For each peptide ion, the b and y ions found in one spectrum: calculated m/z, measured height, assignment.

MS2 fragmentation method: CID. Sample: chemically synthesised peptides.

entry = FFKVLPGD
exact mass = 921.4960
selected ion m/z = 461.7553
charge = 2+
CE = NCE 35
|m/z (Th)|INTENSITY|Annotation|
|-----|-----|-----|
|191.0663|1|y(2)|
|288.1190|100|y(3)|
|295.1441|19|b(2)|
|366.7258|8|b(6)^2|
|395.2365|4|b(7)^2|
|401.2031|7|y(4)|
|423.2391|4|b(3)|
|500.2715|2|y(5)|
|522.3075|6|b(4)|
|628.3665|63|y(6)|
|635.3915|84|b(5)|
|732.4443|2|b(6)|
|775.4349|7|y(7)|
|789.4658|6|b(7)|

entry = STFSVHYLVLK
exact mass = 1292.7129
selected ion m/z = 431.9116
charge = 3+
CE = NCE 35
|m/z (Th)|INTENSITY|Annotation|
|-----|-----|-----|
|189.0870|15|b(2)|
|318.2100|3|y(5)^2|
|386.7394|1|y(6)^2|
|411.6927|3|b(7)^2|
|423.1874|7|b(4)|
|479.7896|12|y(8)^2|
|553.3239|100|y(9)^2|
|603.8477|6|y(10)^2|
|635.4127|3|y(5)|

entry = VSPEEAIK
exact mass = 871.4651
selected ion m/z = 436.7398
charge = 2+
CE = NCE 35
|m/z (Th)|INTENSITY|Annotation|
|-----|-----|-----|
|187.1077|19|b(2)|
|343.6896|100|y(6)^2|
|387.2056|2|y(7)^2|
|686.3719|61|y(6)|
|773.4039|3|y(7)|

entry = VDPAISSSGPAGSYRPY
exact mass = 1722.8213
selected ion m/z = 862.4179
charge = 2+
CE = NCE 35
|m/z (Th)|INTENSITY|Annotation|
|-----|-----|-----|
|279.1339|5|y(2)|
|383.1925|3|b(4)|
|435.2350|6|y(3)|
|496.2766|10|b(5)|
|583.3086|5|b(6)|
|598.2984|6|y(4)|
|670.3406|3|b(7)|
|671.3253|4|y(13)^2|
|685.3304|4|y(5)|
|706.8439|2|y(14)^2|
|723.3546|9|b(15)^2|
|742.3519|11|y(6)|
|755.3702|100|y(15)^2|
|757.3727|11|b(8)|
|771.8810|3|b(16)^2|
|812.8837|5|y(16)^2|
|813.3890|5|y(7)|
|814.3941|10|b(9)|
|910.4418|14|y(8)|
|911.4469|8|b(10)|
|967.4632|16|y(9)|
|982.4840|7|b(11)|
|1039.5055|3|b(12)|
|1054.4952|10|y(10)|
|1126.5375|5|b(13)|
|1141.5272|11|y(11)|
|1228.5593|26|y(12)|
|1289.6008|5|b(14)|
|1341.6433|3|y(13)|
|1445.7019|18|b(15)|

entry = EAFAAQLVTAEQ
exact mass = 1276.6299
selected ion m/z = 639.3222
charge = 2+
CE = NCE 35
|m/z (Th)|INTENSITY|Annotation|
|-----|-----|-----|
|276.1190|10|y(2)|
|347.1561|7|y(3)|
|348.1554|3|b(3)|
|419.1925|6|b(4)|
|448.2038|80|y(4)|
|490.2296|14|b(5)|
|547.2722|32|y(5)|
|618.2882|61|b(6)|
|660.3563|42|y(6)|
|731.3723|28|b(7)|
|788.4149|14|y(7)|
|830.4407|100|b(8)|
|859.4520|9|y(8)|
|930.4891|6|y(9)|
|931.4883|18|b(9)|
|1002.5255|16|b(10)|
|1077.5575|3|y(10)|
|1131.5681|34|b(11)|

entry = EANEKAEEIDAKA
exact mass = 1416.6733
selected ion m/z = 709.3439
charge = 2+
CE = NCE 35
|m/z (Th)|INTENSITY|Annotation|
|-----|-----|-----|
|218.1499|5|y(2)|
|289.1870|48|y(3)|
|315.1299|8|b(3)|
|386.6772|2|b(7)^2|
|404.2140|18|y(4)|
|423.7138|1|y(8)^2|
|444.1725|12|b(4)|
|487.7613|6|y(9)^2|
|507.7405|2|b(9)^2|
|517.2980|21|y(5)|
|552.2826|8|y(10)^2|
|565.2540|11|b(10)^2|
|572.2675|17|b(5)|
|600.7726|18|b(11)^2|
|609.3041|20|y(11)^2|
|643.3046|14|b(6)|
|644.8226|45|y(12)^2|
|646.3406|17|y(6)|
|664.8201|21|b(12)^2|
|772.3472|15|b(7)|
|775.3832|15|y(7)|
|846.4203|50|y(8)|
|901.3898|19|b(8)|
|974.5153|30|y(9)|
|1014.4738|30|b(9)|
|1103.5579|8|y(10)|
|1129.5007|100|b(10)|
|1200.5378|56|b(11)|
|1217.6008|5|y(11)|

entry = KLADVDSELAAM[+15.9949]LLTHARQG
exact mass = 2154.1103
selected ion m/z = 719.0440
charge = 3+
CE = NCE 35
|m/z (Th)|INTENSITY|Annotation|
|-----|-----|-----|
|242.1863|2|b(2)|
|284.6512|2|y(5)^2|
|313.2234|2|b(3)|
|335.1750|2|y(6)^2|
|360.1990|7|y(3)|
|428.2504|7|b(4)|
|429.7138|2|b(8)^2|
|431.2361|15|y(4)|
|448.2591|4|y(8)^2|
|486.2558|4|b(9)^2|
|521.7767|6|y(9)^2|
|527.3188|4|b(5)|
|557.2953|7|y(10)^2|
|568.2950|24|y(5)|
|592.8138|4|y(11)^2|
|630.8107|9|b(12)^2|
|642.3457|7|b(6)|
|649.3559|6|y(12)^2|
|669.3427|39|y(6)|
|687.3527|6|b(13)^2|
|743.8947|2|b(14)^2|
|757.3932|19|y(14)^2|
|782.4268|24|y(7)|
|794.4186|4|b(15)^2|
|814.9067|22|y(15)^2|
|858.4203|6|b(8)|
|862.9480|6|b(16)^2|
|864.4409|37|y(16)^2|
|895.5108|11|y(8)|
|898.4666|7|b(17)^2|
|921.9543|26|y(17)^2|
|957.4729|100|y(18)^2|
|971.5044|6|b(9)|
|976.5172|13|b(18)^2|
|1014.0150|94|y(19)^2|
|1042.5415|11|b(10)|
|1113.5786|9|b(11)|
|1184.6205|2|y(11)|

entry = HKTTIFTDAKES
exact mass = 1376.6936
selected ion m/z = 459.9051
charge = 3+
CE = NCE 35
|m/z (Th)|INTENSITY|Annotation|
|-----|-----|-----|
|217.6159|2|y(4)^2|
|235.0925|4|y(2)|
|266.1612|4|b(2)|
|291.1739|20|b(5)^2|
|325.6532|10|y(6)^2|
|363.1874|5|y(3)|
|364.7081|24|b(6)^2|
|367.2088|5|b(3)|
|399.1874|51|y(7)^2|
|415.2320|22|b(7)^2|
|434.2245|29|y(4)|
|455.7295|1|y(8)^2|
|468.2565|2|b(4)|
|472.7455|16|b(8)^2|
|508.2640|8|b(9)^2|
|549.2515|50|y(5)|
|572.3115|26|b(10)^2|
|581.3406|34|b(5)|
|620.8246|5|y(11)^2|
|636.8328|19|b(11)^2|
|650.2991|100|y(6)|
|728.4090|10|b(6)|
|797.3676|22|y(7)|
|1015.5208|1|b(9)|

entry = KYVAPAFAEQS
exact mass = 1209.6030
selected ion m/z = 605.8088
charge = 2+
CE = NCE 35
|m/z (Th)|INTENSITY|Annotation|
|-----|-----|-----|
|234.1084|9|y(2)|
|292.1656|2|b(2)|
|363.1510|8|y(3)|
|389.2183|2|b(7)^2|
|391.2340|26|b(3)|
|424.7369|6|b(8)^2|
|434.1881|16|y(4)|
|462.2711|77|b(4)|
|489.2582|30|b(9)^2|
|553.2875|100|b(10)^2|
|559.3239|7|b(5)|
|581.2566|9|y(5)|
|630.3610|13|b(6)|
|652.2937|2|y(6)|
|749.3464|59|y(7)|
|777.4294|53|b(7)|
|820.3835|39|y(8)|
|848.4665|30|b(8)|
|919.4520|4|y(9)|
|977.5091|32|b(9)|
|1105.5676|2|b(10)|

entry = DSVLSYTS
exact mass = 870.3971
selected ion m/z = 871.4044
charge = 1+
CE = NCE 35
|m/z (Th)|INTENSITY|Annotation|
|-----|-----|-----|
|302.1347|3|b(3)|
|370.1609|3|y(3)|
|415.2187|8|b(4)|
|457.1929|7|y(4)|
|502.2508|18|b(5)|
|570.2770|18|y(5)|
|665.3141|51|b(6)|
|669.3454|7|y(6)|
|766.3618|100|b(7)|